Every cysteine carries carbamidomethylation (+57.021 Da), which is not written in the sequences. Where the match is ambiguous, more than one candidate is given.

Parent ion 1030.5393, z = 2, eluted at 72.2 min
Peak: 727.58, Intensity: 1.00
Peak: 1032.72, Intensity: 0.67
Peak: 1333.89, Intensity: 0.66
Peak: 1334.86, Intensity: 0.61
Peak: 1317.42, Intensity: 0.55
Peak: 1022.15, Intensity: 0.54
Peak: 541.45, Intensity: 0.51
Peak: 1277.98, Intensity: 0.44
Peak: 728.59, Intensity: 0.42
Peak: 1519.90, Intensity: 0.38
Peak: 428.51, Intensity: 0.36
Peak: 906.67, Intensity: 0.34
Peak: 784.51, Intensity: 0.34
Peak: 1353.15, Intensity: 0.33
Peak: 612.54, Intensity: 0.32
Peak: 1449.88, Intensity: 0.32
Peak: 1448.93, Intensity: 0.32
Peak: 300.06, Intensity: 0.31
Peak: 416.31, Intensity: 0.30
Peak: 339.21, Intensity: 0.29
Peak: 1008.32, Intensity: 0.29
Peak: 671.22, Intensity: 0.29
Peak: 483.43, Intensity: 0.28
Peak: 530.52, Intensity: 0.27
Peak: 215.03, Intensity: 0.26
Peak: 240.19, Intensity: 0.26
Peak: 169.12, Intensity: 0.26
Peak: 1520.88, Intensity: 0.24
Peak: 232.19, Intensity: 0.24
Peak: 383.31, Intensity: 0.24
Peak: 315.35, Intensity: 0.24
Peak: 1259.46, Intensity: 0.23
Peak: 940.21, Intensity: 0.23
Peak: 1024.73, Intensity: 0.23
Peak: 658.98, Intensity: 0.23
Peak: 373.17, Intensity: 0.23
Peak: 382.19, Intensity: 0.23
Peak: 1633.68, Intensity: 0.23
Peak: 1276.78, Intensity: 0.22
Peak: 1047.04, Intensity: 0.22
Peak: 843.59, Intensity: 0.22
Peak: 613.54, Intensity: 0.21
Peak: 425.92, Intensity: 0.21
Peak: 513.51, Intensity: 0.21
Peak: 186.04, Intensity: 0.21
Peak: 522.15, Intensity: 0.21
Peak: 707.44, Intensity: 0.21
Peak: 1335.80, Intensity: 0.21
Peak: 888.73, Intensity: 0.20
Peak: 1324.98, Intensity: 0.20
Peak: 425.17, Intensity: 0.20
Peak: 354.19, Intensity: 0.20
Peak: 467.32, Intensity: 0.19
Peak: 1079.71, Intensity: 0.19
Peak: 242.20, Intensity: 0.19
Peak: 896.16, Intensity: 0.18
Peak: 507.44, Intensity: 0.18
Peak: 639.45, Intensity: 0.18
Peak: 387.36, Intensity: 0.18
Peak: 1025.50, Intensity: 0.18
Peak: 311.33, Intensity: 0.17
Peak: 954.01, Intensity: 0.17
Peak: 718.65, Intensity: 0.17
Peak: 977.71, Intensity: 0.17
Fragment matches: [(169.12, "b2-NH3"), (186.04, "b2"), (232.19, "y2"), (315.35, "b3"), (416.31, "y4"), (428.51, "b4"), (513.51, "a5"), (541.45, "b5"), (612.54, "b6"), (727.58, "b7"), (728.59, "b7 M+1"), (784.51, "b8"), (1276.78, "y12"), (1333.89, "y13"), (1334.86, "y13 M+1"), (1448.93, "y14"), (1449.88, "y14 M+1"), (1519.90, "y15"), (1520.88, "y15 M+1")]
Potential peptides:
* KGEIIADGPSTEFGELALGR: 90%
Calculated mass: 2059.0586 Da
Mass error: +2.7 ppm
Explained intensity: 39%
Backbone bonds with an ion: 9 of 19
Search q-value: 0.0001
From protein: DNA-directed RNA polymerase subunit beta (rpoB, A9W8N8)
Residues: 786-805
Residues whose order the peaks leave open: K1-G2, P9-L16, A17-L18, G19-R20

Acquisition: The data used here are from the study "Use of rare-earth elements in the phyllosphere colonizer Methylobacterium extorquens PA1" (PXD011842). Source species: Methylorubrum extorquens PA1. Digestion protease: trypsin. Instrument: Orbitrap Fusion; fragmentation: HCD. Fragments were measured at unit resolution, so match them within 0.5 m/z.